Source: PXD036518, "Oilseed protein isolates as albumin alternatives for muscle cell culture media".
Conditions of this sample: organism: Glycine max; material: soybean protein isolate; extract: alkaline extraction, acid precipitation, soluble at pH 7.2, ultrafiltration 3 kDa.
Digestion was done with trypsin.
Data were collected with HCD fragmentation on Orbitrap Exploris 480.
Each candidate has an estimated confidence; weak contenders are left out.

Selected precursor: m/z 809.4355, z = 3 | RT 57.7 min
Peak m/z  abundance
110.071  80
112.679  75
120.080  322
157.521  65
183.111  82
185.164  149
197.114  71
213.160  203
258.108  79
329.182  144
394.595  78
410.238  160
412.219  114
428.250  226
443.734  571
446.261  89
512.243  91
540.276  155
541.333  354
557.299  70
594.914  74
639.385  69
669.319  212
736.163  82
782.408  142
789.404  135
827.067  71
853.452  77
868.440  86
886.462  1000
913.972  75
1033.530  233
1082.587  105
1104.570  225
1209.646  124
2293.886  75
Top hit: VISQIPSQVQELAFPGSAQAVEK (0.90)
Theoretical neutral mass: 2425.2853 Da; Backbone bonds with an ion: 9 of 22; Residues the ladder does not order: V1-I2, S3-Q4, P6-E11, G16-Q19, A20-K23
Matched peaks: y4 at 446.26, y8 at 789.40, y9 at 886.46, y9++ at 443.73, y10 at 1033.53, y11 at 1104.57, b2 at 213.16, b4 at 428.25, b5 at 541.33, b11 at 1209.65, b4-H2O at 410.24, a2 at 185.16, QE internal at 258.11, ISQ internal at 329.18, PSQV internal at 412.22, PGSAQA internal at 512.24, PSQVQ internal at 540.28, PSQVQE internal at 669.32, imm. F at 120.08